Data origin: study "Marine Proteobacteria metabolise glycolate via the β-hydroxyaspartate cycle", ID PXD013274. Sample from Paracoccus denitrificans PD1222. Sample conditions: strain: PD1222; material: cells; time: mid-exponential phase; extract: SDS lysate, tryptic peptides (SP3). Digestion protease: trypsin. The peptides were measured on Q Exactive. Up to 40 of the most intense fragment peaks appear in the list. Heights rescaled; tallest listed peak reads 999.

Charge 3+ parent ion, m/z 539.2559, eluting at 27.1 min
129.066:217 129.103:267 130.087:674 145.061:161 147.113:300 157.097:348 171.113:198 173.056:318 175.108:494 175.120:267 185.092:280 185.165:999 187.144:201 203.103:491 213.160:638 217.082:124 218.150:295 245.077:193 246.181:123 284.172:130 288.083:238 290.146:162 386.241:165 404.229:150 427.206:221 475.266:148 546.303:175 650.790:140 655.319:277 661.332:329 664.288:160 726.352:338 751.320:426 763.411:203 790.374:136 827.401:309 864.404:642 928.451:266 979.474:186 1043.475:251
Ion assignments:
y1+: 175.120
y2+: 290.146
y3+: 427.206
y5+: 655.319
y6+: 726.352
y7+: 827.401
y8+: 928.451
y9+: 1043.475
y12++: 650.790
b2+: 203.103
b2-H2O+: 185.092
a2+: 175.108
Ranked matches:
1. TTIGAEDTTADLHDR (confidence 99%)
Bond coverage: 10 of 14; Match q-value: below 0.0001; Taxon: Paracoccus denitrificans; Observed mass: 1614.746 Da